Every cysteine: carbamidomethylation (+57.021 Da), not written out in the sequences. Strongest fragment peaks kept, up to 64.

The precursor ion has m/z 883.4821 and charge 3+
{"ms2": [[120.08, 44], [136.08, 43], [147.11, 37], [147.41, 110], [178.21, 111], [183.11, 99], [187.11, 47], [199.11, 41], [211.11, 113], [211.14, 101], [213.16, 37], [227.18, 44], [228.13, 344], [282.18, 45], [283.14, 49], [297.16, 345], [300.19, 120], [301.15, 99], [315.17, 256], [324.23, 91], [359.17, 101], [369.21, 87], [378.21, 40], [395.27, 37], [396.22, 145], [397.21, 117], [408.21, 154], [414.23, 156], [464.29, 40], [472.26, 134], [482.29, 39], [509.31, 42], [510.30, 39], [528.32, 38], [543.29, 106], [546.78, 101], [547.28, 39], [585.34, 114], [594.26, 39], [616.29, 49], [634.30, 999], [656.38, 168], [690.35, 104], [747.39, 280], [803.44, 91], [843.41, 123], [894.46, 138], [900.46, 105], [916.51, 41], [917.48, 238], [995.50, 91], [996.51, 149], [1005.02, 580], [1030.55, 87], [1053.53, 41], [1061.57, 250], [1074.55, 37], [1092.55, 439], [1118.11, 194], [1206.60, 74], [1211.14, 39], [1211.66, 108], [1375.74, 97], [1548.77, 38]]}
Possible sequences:
  LNSVLLPLLHNDLNPTFLPESSSK	99%
Chemical formula: C120H194N30O37; Precursor error: +0.9 ppm; Matched intensity: 78%; Cleavages seen: 15 of 23; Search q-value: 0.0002; Precursor neutral mass: 2647.424 Da; Cleavage: one end was not made by the enzyme; Stretches of unproven order: L1-N2, P7-L9, N11-L13, P19-E20
Assignments:
y1: 147.11
y4: 408.21
y6: 634.30
y7: 747.39
y8: 894.46
y9: 995.50
y10: 1092.55
y10^2: 546.78
y11: 1206.60
y14: 1548.77
y15^2: 843.41
y18^2: 1005.02
y19^2: 1061.57
y20^2: 1118.11
y22^2: 1211.14
b2: 228.13
b3: 315.17
b4: 414.23
y6-H2O: 616.29
y10-H2O: 1074.55
y18-NH3^2: 996.51
b2-NH3: 211.11
b3-H2O: 297.16
b4-H2O: 396.22
b4-NH3: 397.21
b5-H2O: 509.31
b5-NH3: 510.30
b12-H2O^2: 656.38
int(SV): 187.11
int(PT): 199.11
int(LP): 211.14
int(VL): 213.16
int(LL): 227.18
int(SVL-H2O): 282.18
int(NSV-H2O): 283.14
int(SVL): 300.19
int(NSV): 301.15
int(LLP): 324.23
int(PLLHND): 690.35
imm. F: 120.08
y10^2 isotope: 547.28
y22^2 isotope: 1211.66

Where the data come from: Synthetic tryptic peptide pools, 1 h LC gradient, Orbitrap Fusion Lumos, DDA with HCD, ion trap CID, ETD fragmentation methods. Sample details: run type: standard; material: synthetic tryptic peptide pool. For these spectra the fragmentation method was HCD. Material: synthetic peptides.